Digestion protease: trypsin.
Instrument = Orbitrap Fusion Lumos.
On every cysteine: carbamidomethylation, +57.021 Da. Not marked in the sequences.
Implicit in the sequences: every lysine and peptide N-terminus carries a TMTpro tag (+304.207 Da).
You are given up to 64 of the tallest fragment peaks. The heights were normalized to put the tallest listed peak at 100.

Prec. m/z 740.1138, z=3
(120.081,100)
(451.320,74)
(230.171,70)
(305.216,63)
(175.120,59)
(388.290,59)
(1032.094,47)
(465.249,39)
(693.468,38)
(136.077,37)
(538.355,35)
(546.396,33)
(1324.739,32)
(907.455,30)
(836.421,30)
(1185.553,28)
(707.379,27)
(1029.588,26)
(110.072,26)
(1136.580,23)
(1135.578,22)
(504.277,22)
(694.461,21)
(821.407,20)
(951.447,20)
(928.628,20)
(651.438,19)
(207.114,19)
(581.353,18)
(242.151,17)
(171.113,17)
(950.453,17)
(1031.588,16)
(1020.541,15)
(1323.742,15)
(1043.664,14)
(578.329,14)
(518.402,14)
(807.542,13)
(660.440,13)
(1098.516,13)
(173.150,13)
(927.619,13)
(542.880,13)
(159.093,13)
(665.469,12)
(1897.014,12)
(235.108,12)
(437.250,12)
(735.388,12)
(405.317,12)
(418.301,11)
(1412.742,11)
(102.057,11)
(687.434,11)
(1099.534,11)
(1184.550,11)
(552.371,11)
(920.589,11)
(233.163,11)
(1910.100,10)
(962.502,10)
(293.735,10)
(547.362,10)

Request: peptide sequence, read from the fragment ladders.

Precursor record: m/z 740.1138 | charge 3+ | neutral mass 2217.320 Da.

y-ion series, C-terminus onward, starting at 19.018 (water plus a proton):
y1 451.320: +432.302 = K(+304.21)
y2 538.355: +87.035 = S
y3 651.438: +113.083 = L/I
Beyond the last y ion, up to the whole peptide (MH+): 1566.89 = an unassigned stretch

b ladder, read from the N-terminal end, beginning with a proton (1.007):
b1 465.249: +464.242 = C(+57.02) with the terminal +304.21
b2 578.329: +113.080 = L/I
b3 707.379: +129.050 = E
b4 836.421: +129.042 = E
b5 907.455: +71.034 = A
b6 1020.541: +113.086 = L/I
b7 1135.578: +115.037 = D

From b 1135.578, y 651.438 and the neutral mass: 432.32 = K(+304.21)

Matched peptide: CIEEAIDKLSK. Calculated mass: 2217.286 Da. Caveat: nothing in these steps tells L from I.

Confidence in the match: probable
Ion assignments: imm. E (102.057), cleaved tag (305.216), a1+ (437.250), y1+ (451.320), b1+ (465.249), y2+ (538.355), b2+ (578.329), y3+ (651.438), b3+ (707.379), b4+ (836.421), b5+ (907.455), b6+ (1020.541), b7+ (1135.578), b7+ iso1 (1136.580)